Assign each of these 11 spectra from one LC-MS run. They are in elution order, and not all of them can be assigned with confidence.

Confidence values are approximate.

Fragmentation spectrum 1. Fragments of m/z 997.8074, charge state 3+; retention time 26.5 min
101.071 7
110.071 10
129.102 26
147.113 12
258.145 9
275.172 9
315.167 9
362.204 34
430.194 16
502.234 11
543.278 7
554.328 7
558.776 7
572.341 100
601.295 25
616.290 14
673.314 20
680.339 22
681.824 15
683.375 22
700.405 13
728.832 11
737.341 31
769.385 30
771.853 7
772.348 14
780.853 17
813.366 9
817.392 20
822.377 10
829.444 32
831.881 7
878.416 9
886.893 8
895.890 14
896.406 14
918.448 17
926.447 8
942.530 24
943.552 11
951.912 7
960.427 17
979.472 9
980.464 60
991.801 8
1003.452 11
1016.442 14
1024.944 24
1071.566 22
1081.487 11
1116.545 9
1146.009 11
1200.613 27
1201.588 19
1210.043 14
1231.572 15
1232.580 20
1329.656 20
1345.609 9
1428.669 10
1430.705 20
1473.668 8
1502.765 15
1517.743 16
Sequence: KADDLHHGEIDNQSTEEEIEQPLSQK isolated at M+1, 99%
Peak annotations: 101.071 [Imm-Q] | 110.071 [Imm-H] | 129.102 [y1-H2O] | 147.113 [y1] | 258.145 [y2-NH3] | 275.172 [y2] | 315.167 [b3] | 362.204 [y3] | 430.194 [b4] | 502.234 [b9 2+] | 543.278 [b5] | 554.328 [y5-H2O] | 558.776 [b10 2+] | 572.341 [y5] | 616.290 [b11 2+] | 673.314 [b12 2+] | 680.339 [b6] | 683.375 [y6-NH3] | 700.405 [y6] | 728.832 [b13-NH3 2+] | 737.341 [b13 2+] | 771.853 [b14-H2O 2+] | 772.348 [b14-NH3 2+] | 780.853 [b14 2+] | 817.392 [b7] | 822.377 [b15-H2O 2+] | 829.444 [y7] | 886.893 [b16-H2O 2+] | 942.530 [y8] | 951.912 [b17-NH3 2+] | 960.427 [b17 2+] | 991.801 [p-NH3 3+] | 1003.452 [b9] | 1024.944 [b18 2+] | 1071.566 [y9] | 1081.487 [b19 2+] | 1116.545 [b10] | 1146.009 [b20 2+] | 1200.613 [y10] | 1210.043 [b21 2+] | 1231.572 [b11] | 1232.580 [b11 isotope] | 1329.656 [y11] | 1345.609 [b12] | 1430.705 [y12] | 1473.668 [b13] | 1517.743 [y13]

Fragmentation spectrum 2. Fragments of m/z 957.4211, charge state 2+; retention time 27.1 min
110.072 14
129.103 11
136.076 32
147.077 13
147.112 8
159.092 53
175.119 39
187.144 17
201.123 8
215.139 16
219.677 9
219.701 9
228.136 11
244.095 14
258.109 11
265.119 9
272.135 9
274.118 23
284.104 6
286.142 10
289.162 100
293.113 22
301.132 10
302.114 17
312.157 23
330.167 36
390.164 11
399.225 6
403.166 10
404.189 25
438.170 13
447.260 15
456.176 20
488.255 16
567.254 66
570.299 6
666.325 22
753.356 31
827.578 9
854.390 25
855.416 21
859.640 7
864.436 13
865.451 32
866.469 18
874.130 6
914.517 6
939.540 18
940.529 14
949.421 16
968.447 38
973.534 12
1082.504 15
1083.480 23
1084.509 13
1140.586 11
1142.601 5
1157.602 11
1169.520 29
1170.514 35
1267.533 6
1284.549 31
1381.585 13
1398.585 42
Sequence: ITDWNNSN[+0.9840]NTSVYDNR, 80%; else ITDWNN[+0.9840]SNNTSVYDNR, 20%
Peak annotations under the best match: 136.076 [Imm-Y] | 159.092 [Imm-W] | 175.119 [y1] | 187.144 [a2] | 215.139 [b2] | 272.135 [y2-NH3] | 274.118 [int(DW-CO)] | 289.162 [y2] | 301.132 [int(WN)] | 302.114 [int(DW)] | 312.157 [b3-H2O] | 330.167 [b3] | 404.189 [y3] | 567.254 [y4] | 666.325 [y5] | 753.356 [y6] | 968.447 [y8] | 1083.480 [y9] | 1170.514 [y10] | 1267.533 [y11-NH3] | 1284.549 [y11] | 1398.585 [y12]

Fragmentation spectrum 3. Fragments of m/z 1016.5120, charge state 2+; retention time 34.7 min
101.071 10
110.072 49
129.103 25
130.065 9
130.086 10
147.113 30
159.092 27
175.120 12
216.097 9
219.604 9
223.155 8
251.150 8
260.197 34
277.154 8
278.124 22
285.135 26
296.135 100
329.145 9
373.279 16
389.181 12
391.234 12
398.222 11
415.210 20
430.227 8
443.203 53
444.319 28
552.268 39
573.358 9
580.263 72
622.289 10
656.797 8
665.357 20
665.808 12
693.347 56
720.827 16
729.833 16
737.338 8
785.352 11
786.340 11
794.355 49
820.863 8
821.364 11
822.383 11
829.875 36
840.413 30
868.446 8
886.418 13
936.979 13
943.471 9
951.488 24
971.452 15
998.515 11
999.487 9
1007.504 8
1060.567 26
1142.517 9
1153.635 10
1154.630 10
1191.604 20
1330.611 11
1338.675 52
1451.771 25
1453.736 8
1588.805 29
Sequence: SAHFHIFMGNTSQEALLK isolated at M+1, 99%
Peak annotations: 101.071 [Imm-Q] | 110.072 [Imm-H] | 129.103 [y1-H2O] | 130.086 [y1-NH3] | 147.113 [y1] | 216.097 [int(NT)] | 223.155 [int(HI-CO)] | 251.150 [int(HI)] | 260.197 [y2] | 278.124 [b3-H2O] | 285.135 [int(HF)] | 296.135 [b3] | 329.145 [int(QEA)] | 373.279 [y3] | 398.222 [int(FHI)] | 415.210 [a4] | 443.203 [b4] | 444.319 [y4] | 552.268 [a5] | 573.358 [y5] | 580.263 [b5] | 622.289 [b11 2+] | 656.797 [b12-H2O 2+] | 665.808 [b12 2+] | 693.347 [b6] | 720.827 [b13-H2O 2+] | 729.833 [b13 2+] | 785.352 [b14-H2O 2+] | 794.355 [b14 2+] | 820.863 [b15-H2O 2+] | 821.364 [b15-NH3 2+] | 829.875 [b15 2+] | 840.413 [b7] | 868.446 [y15 2+] | 886.418 [b16 2+] | 936.979 [y16 2+] | 971.452 [b8] | 1007.504 [p-NH3 2+] | 1060.567 [y10] | 1142.517 [b10] | 1191.604 [y11] | 1330.611 [b12] | 1338.675 [y12] | 1451.771 [y13] | 1588.805 [y14]

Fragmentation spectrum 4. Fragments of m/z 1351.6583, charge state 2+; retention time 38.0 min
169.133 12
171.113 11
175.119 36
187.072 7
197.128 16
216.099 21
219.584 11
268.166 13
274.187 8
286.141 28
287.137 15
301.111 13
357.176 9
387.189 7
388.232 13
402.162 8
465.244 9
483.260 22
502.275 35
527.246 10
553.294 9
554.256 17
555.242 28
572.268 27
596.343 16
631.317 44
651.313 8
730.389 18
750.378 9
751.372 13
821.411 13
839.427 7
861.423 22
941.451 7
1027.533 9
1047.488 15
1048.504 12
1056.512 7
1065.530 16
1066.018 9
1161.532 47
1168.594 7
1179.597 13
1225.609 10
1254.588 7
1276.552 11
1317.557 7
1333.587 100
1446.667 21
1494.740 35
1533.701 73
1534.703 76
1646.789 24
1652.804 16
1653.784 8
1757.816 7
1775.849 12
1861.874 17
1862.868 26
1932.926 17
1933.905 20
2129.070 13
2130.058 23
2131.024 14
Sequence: GLDANTPVASQISIGDNGEMVENNVR isolated at M+2, 95%
Peak annotations: 169.133 [int(PV-CO)] | 171.113 [b2] | 175.119 [y1] | 187.072 [int(DA)] | 197.128 [int(PV)] | 216.099 [int(NT)] | 268.166 [int(PVA)] | 274.187 [y2] | 286.141 [b3] | 287.137 [int(ANT)] | 357.176 [b4] | 388.232 [y3] | 402.162 [int(DANT)] | 483.260 [int(PVASQ)] | 502.275 [y4] | 554.256 [b6-H2O] | 555.242 [b6-NH3] | 572.268 [b6] | 596.343 [int(PVASQI)] | 631.317 [y5] | 651.313 [b7-H2O] | 730.389 [y6] | 750.378 [b8-H2O] | 751.372 [b8-NH3] | 821.411 [b9-H2O] | 839.427 [b9] | 861.423 [y7] | 1047.488 [y9] | 1056.512 [y20-NH3 2+] | 1161.532 [y10] | 1276.552 [y11] | 1333.587 [y12] | 1446.667 [y13] | 1533.701 [y14] | 1534.703 [y14 isotope] | 1646.789 [y15] | 1757.816 [y16-NH3] | 1861.874 [y17] | 1862.868 [y17 isotope] | 1932.926 [y18]

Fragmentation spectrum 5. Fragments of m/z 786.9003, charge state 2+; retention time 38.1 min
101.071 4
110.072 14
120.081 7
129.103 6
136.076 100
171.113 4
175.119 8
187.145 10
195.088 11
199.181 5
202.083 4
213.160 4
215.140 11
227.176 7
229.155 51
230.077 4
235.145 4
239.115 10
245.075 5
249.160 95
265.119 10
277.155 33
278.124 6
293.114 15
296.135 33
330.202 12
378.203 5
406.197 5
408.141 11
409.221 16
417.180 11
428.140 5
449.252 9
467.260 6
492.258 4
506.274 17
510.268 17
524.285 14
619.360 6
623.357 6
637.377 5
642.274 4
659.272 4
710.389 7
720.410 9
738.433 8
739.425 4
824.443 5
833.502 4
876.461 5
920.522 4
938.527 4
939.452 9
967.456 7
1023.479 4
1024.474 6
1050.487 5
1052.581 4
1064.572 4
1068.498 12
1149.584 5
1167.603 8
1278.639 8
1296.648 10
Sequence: IYEDNSLTIGHTPL, 99%
Specificity: one end was not made by the enzyme
Peak annotations: 110.072 [Imm-H] | 136.076 [Imm-Y] | 171.113 [int(IG)] | 187.145 [int(LT-CO)] | 195.088 [int(GH)] | 202.083 [int(NS)] | 215.140 [int(LT)] | 229.155 [y2] | 230.077 [int(DN)] | 239.115 [int(HT)] | 249.160 [a2] | 265.119 [int(YE-CO)] | 277.155 [b2] | 278.124 [int(GHT-H2O)] | 293.114 [int(YE)] | 296.135 [int(GHT)] | 330.202 [y3] | 378.203 [a3] | 406.197 [b3] | 408.141 [int(YED)] | 409.221 [int(TIGH)] | 449.252 [y4-H2O] | 467.260 [y4] | 506.274 [y5-H2O] | 524.285 [y5] | 619.360 [y6-H2O] | 637.377 [y6] | 720.410 [y7-H2O] | 920.522 [y9-H2O] | 938.527 [y9] | 1052.581 [y10] | 1149.584 [y11-H2O] | 1167.603 [y11] | 1278.639 [y12-H2O] | 1296.648 [y12]

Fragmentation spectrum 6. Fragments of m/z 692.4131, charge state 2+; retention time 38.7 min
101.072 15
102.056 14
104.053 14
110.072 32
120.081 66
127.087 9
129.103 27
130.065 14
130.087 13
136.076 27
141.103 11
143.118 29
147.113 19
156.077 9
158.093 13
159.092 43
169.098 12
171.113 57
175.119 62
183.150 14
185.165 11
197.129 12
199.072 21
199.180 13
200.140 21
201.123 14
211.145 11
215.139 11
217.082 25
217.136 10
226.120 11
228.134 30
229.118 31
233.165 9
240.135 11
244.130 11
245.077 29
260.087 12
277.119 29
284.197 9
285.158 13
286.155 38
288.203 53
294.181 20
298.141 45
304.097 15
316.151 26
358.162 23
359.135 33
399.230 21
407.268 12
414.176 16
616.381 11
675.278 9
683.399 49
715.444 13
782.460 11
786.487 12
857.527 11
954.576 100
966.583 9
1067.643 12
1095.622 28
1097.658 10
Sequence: REGIIVNLAELR isolated at M+1, 55%
Peak annotations: 102.056 [Imm-E] | 158.093 [y1-NH3] | 175.119 [y1] | 284.197 [int(GII)] | 286.155 [b2] | 288.203 [y2] | 399.230 [y3-H2O] | 683.399 [p-NH3 2+] | 782.460 [b7] | 966.583 [b9] | 1095.622 [b10] | 1097.658 [y10]

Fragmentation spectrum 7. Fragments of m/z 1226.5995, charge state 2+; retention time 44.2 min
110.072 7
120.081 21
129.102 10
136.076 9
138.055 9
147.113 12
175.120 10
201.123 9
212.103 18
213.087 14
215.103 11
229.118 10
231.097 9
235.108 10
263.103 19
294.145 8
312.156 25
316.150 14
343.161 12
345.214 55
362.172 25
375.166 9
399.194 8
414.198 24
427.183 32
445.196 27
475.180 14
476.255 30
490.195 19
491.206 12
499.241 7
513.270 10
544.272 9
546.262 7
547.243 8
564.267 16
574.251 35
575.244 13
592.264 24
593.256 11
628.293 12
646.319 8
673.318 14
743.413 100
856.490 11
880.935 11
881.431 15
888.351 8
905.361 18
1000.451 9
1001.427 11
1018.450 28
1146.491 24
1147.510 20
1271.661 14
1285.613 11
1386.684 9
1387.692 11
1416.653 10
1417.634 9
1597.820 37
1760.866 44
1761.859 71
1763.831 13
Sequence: ETVDFVPNYDGTEQIPAVMPTK isolated at M+1, 98%
Peak annotations: 120.081 [Imm-F] | 129.102 [y1-H2O] | 136.076 [Imm-Y] | 147.113 [y1] | 201.123 [int(TV)] | 212.103 [int(PN)] | 213.087 [b2-H2O] | 215.103 [int(VD)] | 231.097 [b2] | 235.108 [int(DF-CO)] | 263.103 [int(DF)] | 312.156 [b3-H2O] | 316.150 [int(TVD)] | 345.214 [y3] | 362.172 [int(VDF)] | 375.166 [int(PNY)] | 427.183 [b4-H2O] | 445.196 [b4] | 476.255 [y4] | 490.195 [int(PNYD)] | 564.267 [a5] | 574.251 [b5-H2O] | 592.264 [b5] | 673.318 [b6-H2O] | 743.413 [y7] | 856.490 [y8] | 880.935 [y16 2+] | 881.431 [y16 2+ isotope] | 1271.661 [y12] | 1386.684 [y13] | 1387.692 [y13 isotope] | 1760.866 [y16] | 1761.859 [y16 isotope]

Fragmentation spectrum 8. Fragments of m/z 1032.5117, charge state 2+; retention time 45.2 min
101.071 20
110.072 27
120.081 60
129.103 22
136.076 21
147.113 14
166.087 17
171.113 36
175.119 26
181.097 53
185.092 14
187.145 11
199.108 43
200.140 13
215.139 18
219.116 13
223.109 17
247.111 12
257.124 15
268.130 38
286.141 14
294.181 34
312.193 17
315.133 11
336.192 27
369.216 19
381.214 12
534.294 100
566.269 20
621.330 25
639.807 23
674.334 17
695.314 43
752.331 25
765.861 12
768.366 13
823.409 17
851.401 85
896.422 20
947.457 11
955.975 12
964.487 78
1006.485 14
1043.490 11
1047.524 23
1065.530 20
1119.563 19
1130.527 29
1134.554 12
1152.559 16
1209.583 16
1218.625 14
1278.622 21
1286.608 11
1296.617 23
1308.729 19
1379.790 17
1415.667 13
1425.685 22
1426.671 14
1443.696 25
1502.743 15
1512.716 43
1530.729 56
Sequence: M[+15.9949]VGEQGQVVLADINDSMLK isolated at M+1, 45%
Peak annotations: 101.071 [Imm-Q] | 129.103 [y1-H2O] | 147.113 [y1] | 219.116 [a2] | 247.111 [b2] | 1006.485 [y9] | 1119.563 [y10] | 1218.625 [y11]

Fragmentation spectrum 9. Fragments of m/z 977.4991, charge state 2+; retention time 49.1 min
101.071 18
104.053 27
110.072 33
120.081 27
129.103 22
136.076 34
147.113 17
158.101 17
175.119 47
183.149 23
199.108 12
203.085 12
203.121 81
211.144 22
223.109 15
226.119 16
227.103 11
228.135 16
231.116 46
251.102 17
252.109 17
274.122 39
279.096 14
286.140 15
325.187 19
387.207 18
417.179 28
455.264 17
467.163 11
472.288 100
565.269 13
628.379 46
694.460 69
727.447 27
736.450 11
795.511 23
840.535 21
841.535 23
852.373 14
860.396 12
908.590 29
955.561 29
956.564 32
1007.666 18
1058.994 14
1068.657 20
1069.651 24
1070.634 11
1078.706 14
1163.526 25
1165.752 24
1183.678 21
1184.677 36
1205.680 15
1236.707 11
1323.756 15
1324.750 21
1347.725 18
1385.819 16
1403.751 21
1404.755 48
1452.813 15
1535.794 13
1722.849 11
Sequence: MVADMGYDIDIVGVPTVR isolated at M+3, 99%
Peak annotations: 104.053 [Imm-M] | 136.076 [Imm-Y] | 175.119 [y1] | 203.121 [a2] | 231.116 [b2] | 286.140 [int(VAD)] | 417.179 [b4] | 455.264 [y4-NH3] | 467.163 [int(DMGY)] | 472.288 [y4] | 628.379 [y6] | 727.447 [y7] | 840.535 [y8] | 841.535 [y8 isotope] | 955.561 [y9] | 956.564 [y9 isotope] | 1068.657 [y10] | 1183.678 [y11] | 1184.677 [y11 isotope] | 1403.751 [y13] | 1404.755 [y13 isotope]

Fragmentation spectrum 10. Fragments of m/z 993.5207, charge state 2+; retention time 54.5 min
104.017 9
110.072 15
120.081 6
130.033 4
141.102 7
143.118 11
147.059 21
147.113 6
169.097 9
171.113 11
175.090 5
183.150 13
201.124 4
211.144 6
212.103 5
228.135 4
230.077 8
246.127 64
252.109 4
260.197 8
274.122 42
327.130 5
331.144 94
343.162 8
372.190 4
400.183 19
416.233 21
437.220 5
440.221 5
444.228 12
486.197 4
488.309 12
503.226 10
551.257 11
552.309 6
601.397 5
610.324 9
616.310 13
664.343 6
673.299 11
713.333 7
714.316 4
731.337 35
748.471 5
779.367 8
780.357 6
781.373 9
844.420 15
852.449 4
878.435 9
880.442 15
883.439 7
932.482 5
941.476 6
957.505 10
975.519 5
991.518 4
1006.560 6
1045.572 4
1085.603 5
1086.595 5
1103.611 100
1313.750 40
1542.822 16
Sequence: C[+71.0371]VGIGGDPIPGSNFIDILK, 99%
Specificity: one end was not made by the enzyme
Peak annotations: 120.081 [Imm-F] | 143.118 [int(GI-CO)] | 147.059 [a1] | 147.113 [y1] | 171.113 [int(GI)] | 183.150 [int(PI-CO)] | 211.144 [int(PI)] | 228.135 [int(GIG)] | 230.077 [int(GGD)] | 246.127 [a2] | 260.197 [y2] | 274.122 [b2] | 327.130 [int(GGDP)] | 331.144 [b3] | 343.162 [int(IGGD)] | 416.233 [a4] | 444.228 [b4] | 488.309 [y4] | 503.226 [int(PGSNF)] | 552.309 [y10 2+] | 601.397 [y5] | 616.310 [int(PGSNFI)] | 673.299 [b7] | 748.471 [y6] | 883.439 [b9] | 1006.560 [y9] | 1085.603 [y10-H2O] | 1086.595 [y10-NH3] | 1103.611 [y10] | 1313.750 [y12] | 1542.822 [y15]

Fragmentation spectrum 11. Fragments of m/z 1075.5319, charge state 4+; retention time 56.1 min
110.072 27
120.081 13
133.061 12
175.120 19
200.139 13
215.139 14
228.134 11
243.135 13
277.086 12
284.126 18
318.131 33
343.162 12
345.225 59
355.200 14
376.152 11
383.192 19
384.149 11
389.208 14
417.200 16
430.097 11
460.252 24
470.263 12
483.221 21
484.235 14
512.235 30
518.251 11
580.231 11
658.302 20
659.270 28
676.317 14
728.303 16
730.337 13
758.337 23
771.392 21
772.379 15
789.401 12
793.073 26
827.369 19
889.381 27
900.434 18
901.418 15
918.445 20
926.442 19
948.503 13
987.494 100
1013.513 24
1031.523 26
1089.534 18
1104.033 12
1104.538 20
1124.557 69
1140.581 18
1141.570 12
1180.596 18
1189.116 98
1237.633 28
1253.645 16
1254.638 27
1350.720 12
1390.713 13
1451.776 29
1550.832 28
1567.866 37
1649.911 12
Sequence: TTDVTGTIELPEGVEM[+15.9949]VMPGDNVNMVVTLIHPIAMDDGLR isolated at M+3, 80%; else TTDVTGTIELPEGVEMVM[+15.9949]PGDNVNMVVTLIHPIAMDDGLR isolated at M+3, 15%
Peak annotations under the best match: 110.072 [Imm-H] | 175.120 [y1] | 215.139 [int(TI)] | 243.135 [int(IE)] | 277.086 [int(EM[+15.9949])] | 284.126 [int(PEG)] | 318.131 [b3] | 345.225 [y3] | 376.152 [int(VEM[+15.9949])] | 383.192 [int(PEGV)] | 417.200 [b4] | 460.252 [y4] | 483.221 [int(PGDNV)] | 512.235 [int(PEGVE)] | 518.251 [b5] | 658.302 [b7-H2O] | 659.270 [int(PEGVEM[+15.9949])] | 676.317 [b7] | 771.392 [b8-H2O] | 789.401 [b8] | 793.073 [y22 3+] | 900.434 [b9-H2O] | 918.445 [b9] | 987.494 [y9] | 1013.513 [b10-H2O] | 1031.523 [b10] | 1124.557 [y10] | 1140.581 [y21 2+] | 1180.596 [y22-NH3 2+] | 1189.116 [y22 2+] | 1237.633 [y11] | 1254.638 [y23 2+] | 1350.720 [y12] | 1451.776 [y13] | 1550.832 [y14] | 1649.911 [y15]

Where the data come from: Digestion protease: trypsin. Spectra were acquired on Q Exactive.